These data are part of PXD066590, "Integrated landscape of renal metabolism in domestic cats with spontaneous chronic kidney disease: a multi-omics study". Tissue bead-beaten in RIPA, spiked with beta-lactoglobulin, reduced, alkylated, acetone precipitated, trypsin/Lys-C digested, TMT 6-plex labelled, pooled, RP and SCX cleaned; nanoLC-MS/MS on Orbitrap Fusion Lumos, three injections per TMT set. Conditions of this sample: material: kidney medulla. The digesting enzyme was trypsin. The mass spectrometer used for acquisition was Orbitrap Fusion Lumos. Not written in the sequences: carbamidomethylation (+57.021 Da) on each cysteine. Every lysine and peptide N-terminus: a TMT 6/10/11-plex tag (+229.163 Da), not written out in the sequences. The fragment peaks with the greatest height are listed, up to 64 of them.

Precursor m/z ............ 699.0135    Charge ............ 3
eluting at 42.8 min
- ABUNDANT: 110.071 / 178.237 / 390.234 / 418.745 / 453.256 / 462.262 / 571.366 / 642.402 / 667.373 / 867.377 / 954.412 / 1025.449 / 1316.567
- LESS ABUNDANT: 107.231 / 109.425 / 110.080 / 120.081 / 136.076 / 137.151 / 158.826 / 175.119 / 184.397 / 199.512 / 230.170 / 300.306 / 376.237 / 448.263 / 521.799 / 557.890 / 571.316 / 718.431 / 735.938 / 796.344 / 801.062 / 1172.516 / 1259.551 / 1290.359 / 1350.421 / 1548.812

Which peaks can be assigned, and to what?
| m/z | ion |
|---|---|
| 175.119 | y1+ |
| 796.344 | y6+ |
| 867.377 | y7+ |
| 954.412 | y8+ |
| 1025.449 | y9+ |
| 1172.516 | y10+ |
| 1259.551 | y11+ |
| 1316.567 | y12+ |
| 571.366 | b3+ |
| 642.402 | b4+ |
| 390.234 | b5++ |
| 418.745 | b6++ |
| 462.262 | b7++ |
| 571.316 | b9++ |
| 453.256 | b7-H2O++ |
| 110.071 | imm(H) |
| 120.081 | imm(F) |
| 230.170 | intact tag |

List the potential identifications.
LVEAHGSFASATCTVCR (99%)

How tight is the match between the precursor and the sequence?
m/z calculated: 699.0136. Resulting error: -0.1 ppm.

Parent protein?
Deacetylase sirtuin-type domain-containing protein (SIRT3, A0ABI7W4V8), residues 217 to 233.